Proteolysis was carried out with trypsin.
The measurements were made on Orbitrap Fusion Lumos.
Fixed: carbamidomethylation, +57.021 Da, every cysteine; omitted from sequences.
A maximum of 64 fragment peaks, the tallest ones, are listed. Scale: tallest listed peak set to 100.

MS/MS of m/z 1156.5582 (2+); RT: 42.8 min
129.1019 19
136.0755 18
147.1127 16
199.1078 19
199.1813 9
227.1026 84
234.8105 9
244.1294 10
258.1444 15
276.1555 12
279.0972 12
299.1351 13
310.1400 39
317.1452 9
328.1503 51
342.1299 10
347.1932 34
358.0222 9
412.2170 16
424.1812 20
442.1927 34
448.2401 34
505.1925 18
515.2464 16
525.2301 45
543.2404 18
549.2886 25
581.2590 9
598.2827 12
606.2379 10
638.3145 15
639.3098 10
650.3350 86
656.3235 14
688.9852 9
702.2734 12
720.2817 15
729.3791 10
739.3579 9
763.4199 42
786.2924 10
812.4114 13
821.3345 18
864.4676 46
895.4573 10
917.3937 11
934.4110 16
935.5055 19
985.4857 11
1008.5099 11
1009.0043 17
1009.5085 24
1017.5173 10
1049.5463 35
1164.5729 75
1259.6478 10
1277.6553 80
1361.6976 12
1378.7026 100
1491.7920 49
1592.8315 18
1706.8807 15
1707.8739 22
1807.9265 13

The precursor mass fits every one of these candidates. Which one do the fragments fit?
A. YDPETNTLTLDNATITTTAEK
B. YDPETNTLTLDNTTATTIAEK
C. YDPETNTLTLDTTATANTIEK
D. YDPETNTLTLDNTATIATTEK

YDPETNTLTLDNATITTTAEK, labeled A.

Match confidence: confident
Identified fragments: y1 (147.1127) | y2 (276.1555) | y3 (347.1932) | y4 (448.2401) | y5 (549.2886) | y6 (650.3350) | y7 (763.4199) | y8 (864.4676) | y9 (935.5055) | y10 (1049.5463) | y11 (1164.5729) | y12 (1277.6553) | y13 (1378.7026) | y14 (1491.7920) | y15 (1592.8315) | y16 (1706.8807) | y17 (1807.9265) | y19++ (1017.5173) | b2 (279.0972) | b4 (505.1925) | b5 (606.2379) | b6 (720.2817) | b7 (821.3345) | b8 (934.4110) | y1-H2O (129.1019) | y2-H2O (258.1444) | y12-H2O (1259.6478) | y17-H2O++ (895.4573) | y19-H2O++ (1008.5099) | y19-NH3++ (1009.0043) | b6-H2O (702.2734) | b8-NH3 (917.3937) | internal PE-CO (199.1078) | internal PE (227.1026) | internal TNT-H2O (299.1351) | internal PET-H2O (310.1400) | internal TNT (317.1452) | internal PET (328.1503) | internal DPE (342.1299) | internal PETN (442.1927) | internal PETNT (543.2404) | internal PETNTL (656.3235) | Imm-Y (136.0755) | y19-NH3++ isotope (1009.5085) | y16 isotope (1707.8739)